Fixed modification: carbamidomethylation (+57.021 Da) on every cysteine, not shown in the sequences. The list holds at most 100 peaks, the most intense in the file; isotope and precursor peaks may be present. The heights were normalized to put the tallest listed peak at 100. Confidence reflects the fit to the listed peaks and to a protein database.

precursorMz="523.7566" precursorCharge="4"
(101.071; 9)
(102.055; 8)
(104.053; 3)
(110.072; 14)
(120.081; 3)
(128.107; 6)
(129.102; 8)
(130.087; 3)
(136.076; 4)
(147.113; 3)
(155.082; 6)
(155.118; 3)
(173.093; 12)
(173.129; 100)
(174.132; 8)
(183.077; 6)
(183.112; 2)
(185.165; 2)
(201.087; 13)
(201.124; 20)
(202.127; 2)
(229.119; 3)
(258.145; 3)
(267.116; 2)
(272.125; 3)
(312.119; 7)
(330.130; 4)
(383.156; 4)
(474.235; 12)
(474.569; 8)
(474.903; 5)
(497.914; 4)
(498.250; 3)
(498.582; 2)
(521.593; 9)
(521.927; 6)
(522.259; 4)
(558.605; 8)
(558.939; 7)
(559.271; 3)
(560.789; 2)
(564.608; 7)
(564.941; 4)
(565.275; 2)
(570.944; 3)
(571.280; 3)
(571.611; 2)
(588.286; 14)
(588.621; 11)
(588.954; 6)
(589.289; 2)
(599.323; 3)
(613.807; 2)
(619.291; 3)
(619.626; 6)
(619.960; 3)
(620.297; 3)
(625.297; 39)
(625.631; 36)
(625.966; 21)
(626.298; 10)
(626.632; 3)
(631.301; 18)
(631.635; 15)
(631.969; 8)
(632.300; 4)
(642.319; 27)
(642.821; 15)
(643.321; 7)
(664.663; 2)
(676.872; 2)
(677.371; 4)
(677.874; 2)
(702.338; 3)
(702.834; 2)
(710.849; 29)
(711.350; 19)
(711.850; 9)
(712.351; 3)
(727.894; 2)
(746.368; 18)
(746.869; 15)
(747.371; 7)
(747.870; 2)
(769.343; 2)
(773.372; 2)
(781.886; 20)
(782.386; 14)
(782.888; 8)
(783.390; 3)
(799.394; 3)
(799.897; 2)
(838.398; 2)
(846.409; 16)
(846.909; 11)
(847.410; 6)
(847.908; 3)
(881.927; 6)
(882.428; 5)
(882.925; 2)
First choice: TVEAEAAHGTVTRHYRMY
Chance of being right: 0.99
Modifications: none; Source protein: Isocitrate dehydrogenase [NADP] cytoplasmic (IDH1, O75874); Position in protein: 302-319
Annotated peaks: 102.055 (Imm-E), 104.053 (Imm-M), 110.072 (Imm-H), 136.076 (Imm-Y), 173.093 (int. EA-CO), 173.129 (a2), 174.132 (a2 13C), 183.077 (int. EA-H2O), 183.112 (b2-H2O), 201.087 (int. EA), 201.124 (b2), 202.127 (b2 13C), 229.119 (int. VE), 258.145 (int. GTV), 272.125 (int. AEA), 312.119 (int. EAE-H2O), 330.130 (int. EAE), 474.235 (y11³⁺), 474.569 (y11³⁺ 13C), 474.903 (y11³⁺ 13C2), 497.914 (y12³⁺), 498.250 (y12³⁺ 13C), 498.582 (y12³⁺ 13C2), 521.593 (y13³⁺), 521.927 (y13³⁺ 13C), 522.259 (y13³⁺ 13C2), 564.608 (y14³⁺), 564.941 (y14³⁺ 13C), 565.275 (y14³⁺ 13C2), 588.286 (y15³⁺), 588.621 (y15³⁺ 13C), 588.954 (y15³⁺ 13C2), 589.289 (y15³⁺ 13C3), 613.807 (y9²⁺), 631.301 (y16³⁺), 631.635 (y16³⁺ 13C), 631.969 (y16³⁺ 13C2), 632.300 (y16³⁺ 13C3), 642.319 (y10²⁺), 642.821 (y10²⁺ 13C), 643.321 (y10²⁺ 13C2), 702.338 (y11-NH3²⁺), 702.834 (y11-NH3²⁺ 13C), 710.849 (y11²⁺), 711.350 (y11²⁺ 13C), 711.850 (y11²⁺ 13C2), 712.351 (y11²⁺ 13C3), 746.368 (y12²⁺), 746.869 (y12²⁺ 13C), 747.371 (y12²⁺ 13C2), 747.870 (y12²⁺ 13C3), 769.343 (y5), 773.372 (y13-NH3²⁺), 781.886 (y13²⁺), 782.386 (y13²⁺ 13C), 782.888 (y13²⁺ 13C2), 783.390 (y13²⁺ 13C3), 846.409 (y14²⁺), 846.909 (y14²⁺ 13C), 847.410 (y14²⁺ 13C2), 847.908 (y14²⁺ 13C3), 881.927 (y15²⁺), 882.428 (y15²⁺ 13C), 882.925 (y15²⁺ 13C2)

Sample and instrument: Sample organism: Homo sapiens. Experimental condition: method: Q Exactive, LC-MS/MS. Fragmentation type: HCD.